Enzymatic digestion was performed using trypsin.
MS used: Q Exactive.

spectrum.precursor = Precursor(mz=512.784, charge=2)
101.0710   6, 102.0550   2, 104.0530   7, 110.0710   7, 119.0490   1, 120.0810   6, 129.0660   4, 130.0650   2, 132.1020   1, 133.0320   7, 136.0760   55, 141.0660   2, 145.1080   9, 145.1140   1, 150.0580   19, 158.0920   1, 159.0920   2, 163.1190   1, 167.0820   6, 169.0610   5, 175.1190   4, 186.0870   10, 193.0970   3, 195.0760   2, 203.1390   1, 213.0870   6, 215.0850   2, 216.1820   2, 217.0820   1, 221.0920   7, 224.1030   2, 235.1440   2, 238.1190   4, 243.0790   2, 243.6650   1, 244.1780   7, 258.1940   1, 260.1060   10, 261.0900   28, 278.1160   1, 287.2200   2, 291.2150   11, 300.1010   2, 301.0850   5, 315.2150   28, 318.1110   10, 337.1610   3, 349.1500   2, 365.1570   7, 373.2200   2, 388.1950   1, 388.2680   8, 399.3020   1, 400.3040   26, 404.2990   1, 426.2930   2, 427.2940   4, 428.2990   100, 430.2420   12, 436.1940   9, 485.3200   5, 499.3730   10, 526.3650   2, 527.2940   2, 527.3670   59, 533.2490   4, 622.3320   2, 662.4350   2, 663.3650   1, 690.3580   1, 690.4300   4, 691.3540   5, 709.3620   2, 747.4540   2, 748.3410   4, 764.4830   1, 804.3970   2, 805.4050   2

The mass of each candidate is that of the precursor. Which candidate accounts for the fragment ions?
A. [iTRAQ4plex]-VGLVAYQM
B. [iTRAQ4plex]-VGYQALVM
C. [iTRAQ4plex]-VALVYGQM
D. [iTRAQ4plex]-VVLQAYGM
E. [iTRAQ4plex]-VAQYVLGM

Which one? C, [iTRAQ4plex]-VALVYGQM.

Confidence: 99%
Fragment assignments: 150.06 is y1, 278.12 is y2, 244.18 is b1, 315.22 is b2, 428.30 is b3, 527.37 is b4, 690.43 is b5, 747.45 is b6, 260.11 is y2-18, 261.09 is y2-17, 318.11 is y3-17, 216.18 is a1, 287.22 is a2, 400.30 is a3, 499.37 is a4, 662.44 is a5, 158.09 is internal GQ-28, 186.09 is internal GQ, 193.10 is internal YG-28, 221.09 is internal YG, 349.15 is internal YGQ, 101.07 is immonium Q, 104.05 is immonium M, 136.08 is immonium Y, 145.11 is intact tag